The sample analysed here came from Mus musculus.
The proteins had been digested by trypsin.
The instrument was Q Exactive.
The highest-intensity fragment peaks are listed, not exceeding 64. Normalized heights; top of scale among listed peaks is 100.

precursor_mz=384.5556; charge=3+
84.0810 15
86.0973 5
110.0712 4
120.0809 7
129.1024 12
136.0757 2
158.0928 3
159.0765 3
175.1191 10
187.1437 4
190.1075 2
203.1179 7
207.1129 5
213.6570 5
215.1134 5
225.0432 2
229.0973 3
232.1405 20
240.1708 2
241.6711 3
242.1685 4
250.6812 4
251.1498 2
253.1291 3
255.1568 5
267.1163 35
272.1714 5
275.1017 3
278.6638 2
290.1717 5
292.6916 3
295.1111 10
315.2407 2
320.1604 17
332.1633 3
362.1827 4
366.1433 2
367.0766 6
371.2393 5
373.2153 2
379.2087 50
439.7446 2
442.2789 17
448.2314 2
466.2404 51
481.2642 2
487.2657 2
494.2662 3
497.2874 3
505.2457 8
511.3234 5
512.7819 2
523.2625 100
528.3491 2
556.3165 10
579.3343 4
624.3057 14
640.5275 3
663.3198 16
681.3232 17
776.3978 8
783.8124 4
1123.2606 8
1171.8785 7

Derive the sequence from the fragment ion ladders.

Precursor record: m/z 384.5556 | charge 3+ | neutral mass 1150.645 Da.

y series (read from the C-terminus; start 19.018, water plus a proton):
y1 175.1191: +156.1013 = R
y2 232.1405: +57.0214 = G
y3 379.2087: +147.0682 = F
y4 466.2404: +87.0317 = S
y5 523.2625: +57.0221 = G
y6 624.3057: +101.0432 = T
y7 681.3232: +57.0175 = G
MH+ exceeds the last y ion by 470.33, corresponding to a gap (residues unknown)

These singly charged ions give only part of the sequence: [470.33]GTGSFGR.

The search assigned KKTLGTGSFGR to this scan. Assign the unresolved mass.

470.33 = KKTL (calculated 470.322)
Whole peptide: calculated 1150.646 Da, measured 1150.645.

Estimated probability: 99%
Interpreted peaks: y1 at 175.1191 | y2 at 232.1405 | y3 at 379.2087 | y3(2+) at 190.1075 | y4 at 466.2404 | y5 at 523.2625 | y6 at 624.3057 | y7 at 681.3232 | y9(2+) at 448.2314 | b2(2+) at 129.1024 | b5 at 528.3491 | y1-17 at 158.0928 | y2-17 at 215.1134 | y3-17 at 362.1827 | y5-18 at 505.2457 | y5-18(2+) at 253.1291 | y7-18 at 663.3198 | y7-18(2+) at 332.1633 | y8-18 at 776.3978 | b2-17 at 240.1708 | b5-17 at 511.3234 | internal GT at 159.0765 | immonium K-17 at 84.0810 | immonium L/I at 86.0973 | immonium F at 120.0809